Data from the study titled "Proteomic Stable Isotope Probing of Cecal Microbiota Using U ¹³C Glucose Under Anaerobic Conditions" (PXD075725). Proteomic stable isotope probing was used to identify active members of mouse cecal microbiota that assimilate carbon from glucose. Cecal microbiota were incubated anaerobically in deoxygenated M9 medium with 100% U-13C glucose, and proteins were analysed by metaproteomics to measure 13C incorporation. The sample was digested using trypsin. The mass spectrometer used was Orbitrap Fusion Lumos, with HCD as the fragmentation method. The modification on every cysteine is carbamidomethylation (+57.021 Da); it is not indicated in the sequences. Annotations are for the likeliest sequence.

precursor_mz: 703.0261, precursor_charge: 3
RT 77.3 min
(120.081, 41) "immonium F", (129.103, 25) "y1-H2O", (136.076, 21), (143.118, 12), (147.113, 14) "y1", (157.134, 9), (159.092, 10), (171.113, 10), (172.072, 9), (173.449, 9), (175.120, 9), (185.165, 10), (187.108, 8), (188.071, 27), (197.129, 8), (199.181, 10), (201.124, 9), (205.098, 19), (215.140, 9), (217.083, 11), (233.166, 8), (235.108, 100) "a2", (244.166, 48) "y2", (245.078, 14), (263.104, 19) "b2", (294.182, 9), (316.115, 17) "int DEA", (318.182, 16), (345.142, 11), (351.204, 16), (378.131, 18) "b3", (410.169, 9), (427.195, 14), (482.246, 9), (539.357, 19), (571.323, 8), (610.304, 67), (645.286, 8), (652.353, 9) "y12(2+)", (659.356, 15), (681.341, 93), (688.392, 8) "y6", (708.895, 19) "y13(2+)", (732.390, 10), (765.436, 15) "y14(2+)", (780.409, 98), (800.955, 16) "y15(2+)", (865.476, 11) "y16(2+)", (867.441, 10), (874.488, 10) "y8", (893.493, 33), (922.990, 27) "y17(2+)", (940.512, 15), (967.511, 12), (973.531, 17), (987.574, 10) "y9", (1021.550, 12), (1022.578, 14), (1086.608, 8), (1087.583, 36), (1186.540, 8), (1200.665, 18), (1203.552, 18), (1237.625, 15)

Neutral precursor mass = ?
With 1.00728 as the proton mass, (m/z − 1.00728) × 3 = 2106.056 Da.

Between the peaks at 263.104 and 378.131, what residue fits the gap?
The distance between the peaks is 115.027, which fits the residue mass of aspartate (D), 115.027.

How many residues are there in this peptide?
19 residues.

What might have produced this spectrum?
* DFDEALLNAMLSVGHHIPK (confidence 99%)

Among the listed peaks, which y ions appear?
y1, y2, y6, y8, y9, y12, y13, y14, y15, y16 and y17.

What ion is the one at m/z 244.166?
The peak at m/z 244.166 is assigned to y2, which represents the last 2 residues (PK), charge 1+.

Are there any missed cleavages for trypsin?
Count: 0.